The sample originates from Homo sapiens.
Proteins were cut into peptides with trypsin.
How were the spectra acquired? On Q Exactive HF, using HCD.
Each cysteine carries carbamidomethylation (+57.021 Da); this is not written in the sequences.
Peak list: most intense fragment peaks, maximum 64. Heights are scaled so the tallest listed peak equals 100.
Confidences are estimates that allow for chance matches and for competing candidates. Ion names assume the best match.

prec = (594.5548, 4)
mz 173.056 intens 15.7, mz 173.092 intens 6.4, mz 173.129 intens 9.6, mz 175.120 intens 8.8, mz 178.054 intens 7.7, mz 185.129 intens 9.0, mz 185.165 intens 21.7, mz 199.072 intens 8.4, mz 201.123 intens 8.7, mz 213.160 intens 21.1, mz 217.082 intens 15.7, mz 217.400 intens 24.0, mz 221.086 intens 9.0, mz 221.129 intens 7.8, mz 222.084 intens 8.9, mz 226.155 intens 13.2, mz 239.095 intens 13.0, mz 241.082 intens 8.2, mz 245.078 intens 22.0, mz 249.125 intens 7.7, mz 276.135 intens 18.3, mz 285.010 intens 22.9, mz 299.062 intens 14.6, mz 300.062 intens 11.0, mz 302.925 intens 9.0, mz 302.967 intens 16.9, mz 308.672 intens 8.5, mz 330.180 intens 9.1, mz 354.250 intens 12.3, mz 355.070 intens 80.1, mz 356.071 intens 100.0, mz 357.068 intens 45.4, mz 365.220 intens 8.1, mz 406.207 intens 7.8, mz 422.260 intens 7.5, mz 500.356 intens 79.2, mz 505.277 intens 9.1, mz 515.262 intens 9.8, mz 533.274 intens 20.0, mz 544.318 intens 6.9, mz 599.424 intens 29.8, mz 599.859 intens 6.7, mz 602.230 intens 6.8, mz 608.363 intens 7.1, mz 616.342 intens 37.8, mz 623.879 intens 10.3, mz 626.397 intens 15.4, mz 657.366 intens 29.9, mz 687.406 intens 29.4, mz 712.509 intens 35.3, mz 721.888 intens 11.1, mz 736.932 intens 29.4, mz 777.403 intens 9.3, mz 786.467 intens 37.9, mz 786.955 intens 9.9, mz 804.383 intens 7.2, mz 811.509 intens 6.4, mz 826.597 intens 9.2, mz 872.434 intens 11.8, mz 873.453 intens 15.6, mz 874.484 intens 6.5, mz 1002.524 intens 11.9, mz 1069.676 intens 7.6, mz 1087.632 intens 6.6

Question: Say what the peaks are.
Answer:
- y4+, 500.356
- y5+, 599.424
- y6+, 712.509
- y9+, 1069.676
- y10++, 599.859
- y11++, 657.366
- y12++, 721.888
- y15++, 872.434
- b2+, 201.123
- b5+, 533.274
- b8+, 804.383
- y13-H2O++, 777.403
- b3-H2O+, 330.180
- b5-H2O+, 515.262
- a2+, 173.129
- a5+, 505.277
- internal PKK, 354.250

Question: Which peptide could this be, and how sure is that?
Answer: VTFQGVGDEEDEDEIIVPKKK (confident)

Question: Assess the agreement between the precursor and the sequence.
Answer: Theory gives m/z 594.5549; the error is then -0.1 ppm.

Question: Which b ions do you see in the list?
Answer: b2, b5 and b8.

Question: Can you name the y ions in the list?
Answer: y4, y5, y6, y9, y10, y11, y12 and y15.

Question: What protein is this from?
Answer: CD2 antigen cytoplasmic tail-binding protein 2 (CD2BP2, O95400), residues 6 to 26.